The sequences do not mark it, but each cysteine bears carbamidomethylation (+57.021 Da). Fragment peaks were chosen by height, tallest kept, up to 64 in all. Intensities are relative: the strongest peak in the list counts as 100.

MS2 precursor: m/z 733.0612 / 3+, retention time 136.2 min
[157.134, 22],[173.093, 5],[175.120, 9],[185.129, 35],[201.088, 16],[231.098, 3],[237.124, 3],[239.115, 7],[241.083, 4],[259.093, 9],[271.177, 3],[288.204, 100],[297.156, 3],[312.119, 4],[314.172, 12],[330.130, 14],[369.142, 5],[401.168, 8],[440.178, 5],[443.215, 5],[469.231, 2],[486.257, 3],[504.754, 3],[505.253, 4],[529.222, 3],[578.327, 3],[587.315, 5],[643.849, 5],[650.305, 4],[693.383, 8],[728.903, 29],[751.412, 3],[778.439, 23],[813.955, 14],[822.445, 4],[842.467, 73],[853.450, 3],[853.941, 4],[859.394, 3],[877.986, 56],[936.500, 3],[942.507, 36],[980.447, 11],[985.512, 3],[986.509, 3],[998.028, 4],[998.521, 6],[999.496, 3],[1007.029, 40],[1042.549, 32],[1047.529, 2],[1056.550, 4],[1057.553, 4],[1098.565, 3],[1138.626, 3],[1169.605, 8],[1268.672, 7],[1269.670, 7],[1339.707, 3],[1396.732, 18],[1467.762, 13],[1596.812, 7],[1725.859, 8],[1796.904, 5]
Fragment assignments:
157.134	a2
173.093	int AE-CO
175.120	y1
185.129	b2
201.088	int AE
231.098	int EE-CO
237.124	y4-NH3++
241.083	int EE-H2O
259.093	int EE
271.177	y2-NH3
288.204	y2
312.119	int AEE-H2O
314.172	b3
330.130	int AEE
401.168	int AEEA
443.215	b4
578.327	y10++
587.315	y5
643.849	y11++
693.383	y12++
728.903	y13++
778.439	y14++
813.955	y15++
842.467	y16++
877.986	y17++
942.507	y18++
998.028	y19-H2O++
998.521	y19-NH3++
1007.029	y19++
1042.549	y20++
1138.626	y10-NH3
1268.672	y11-H2O
1269.670	y11-NH3
What it could be:
* IAEEAGAVAVMALERVPSDIR: 0.99
Formula: C94H161N27O31S
Precursor mass error: +2.1 ppm
Intensity explained: 80%
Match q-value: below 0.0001
Species: Staphylococcus aureus
Precursor neutral mass: 2196.162 Da

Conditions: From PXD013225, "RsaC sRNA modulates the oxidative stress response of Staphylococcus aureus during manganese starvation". Species of origin: Staphylococcus aureus. Proteins were cut into peptides with trypsin.